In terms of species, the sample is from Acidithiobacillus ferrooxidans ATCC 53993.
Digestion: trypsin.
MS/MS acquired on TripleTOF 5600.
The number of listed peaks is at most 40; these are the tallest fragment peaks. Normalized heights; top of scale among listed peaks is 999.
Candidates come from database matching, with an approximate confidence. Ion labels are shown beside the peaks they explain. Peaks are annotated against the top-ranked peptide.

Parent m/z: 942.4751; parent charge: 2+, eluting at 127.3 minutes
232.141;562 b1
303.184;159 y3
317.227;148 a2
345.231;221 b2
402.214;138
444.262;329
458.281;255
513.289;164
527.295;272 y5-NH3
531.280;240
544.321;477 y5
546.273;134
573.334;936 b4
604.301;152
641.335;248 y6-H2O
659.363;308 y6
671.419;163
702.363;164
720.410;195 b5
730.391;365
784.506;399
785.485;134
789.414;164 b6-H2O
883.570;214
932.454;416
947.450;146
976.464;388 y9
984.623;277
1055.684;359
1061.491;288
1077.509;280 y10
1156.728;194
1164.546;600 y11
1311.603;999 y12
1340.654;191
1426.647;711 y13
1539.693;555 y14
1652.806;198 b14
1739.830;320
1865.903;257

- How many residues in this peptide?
  The peptide has 16 residues.

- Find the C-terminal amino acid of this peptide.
  Arginine, symbol R.

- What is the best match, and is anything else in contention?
  [iTRAQ4plex]-SILDFSTGMEDLQAGR (near certain, 99%)

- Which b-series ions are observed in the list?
  b1, b2, b4, b5 and b14.

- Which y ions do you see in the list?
  y3, y5, y6, y9, y10, y11, y12, y13 and y14.

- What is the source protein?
  Poly(A) polymerase I (pcnB, A0A179BM51), residues 181 to 196.